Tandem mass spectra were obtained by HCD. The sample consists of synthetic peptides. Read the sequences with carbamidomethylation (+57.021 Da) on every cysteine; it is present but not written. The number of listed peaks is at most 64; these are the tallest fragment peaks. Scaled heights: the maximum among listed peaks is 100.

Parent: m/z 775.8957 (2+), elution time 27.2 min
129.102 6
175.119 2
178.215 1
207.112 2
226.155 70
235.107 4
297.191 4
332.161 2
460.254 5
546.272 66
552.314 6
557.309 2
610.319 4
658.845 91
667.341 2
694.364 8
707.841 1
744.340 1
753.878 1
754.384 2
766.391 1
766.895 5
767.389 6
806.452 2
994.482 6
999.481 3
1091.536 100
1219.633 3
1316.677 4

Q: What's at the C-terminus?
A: That is arginine (R).

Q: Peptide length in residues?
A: The peptide has 13 residues.

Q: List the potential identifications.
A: YAPKPPTEDTYLR [0.99]

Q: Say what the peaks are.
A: 175.119 y1, 207.112 a2, 226.155 internal PK, 235.107 b2, 297.191 internal APK, 332.161 b3, 460.254 b4, 546.272 y9²⁺, 552.314 y4, 557.309 b5, 610.319 y10²⁺, 658.845 y11²⁺, 667.341 y5, 694.364 y12²⁺, 766.895 p-H2O²⁺, 767.389 p-NH3²⁺, 994.482 y8, 999.481 b9, 1091.536 y9, 1219.633 y10, 1316.677 y11

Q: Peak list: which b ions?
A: b2, b3, b4, b5 and b9.

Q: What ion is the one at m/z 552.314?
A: The ion observed at m/z 552.314 is y4. It represents the last 4 residues (TYLR), charge 1+.

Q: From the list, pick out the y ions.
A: y1, y4, y5, y8, y9, y10, y11 and y12.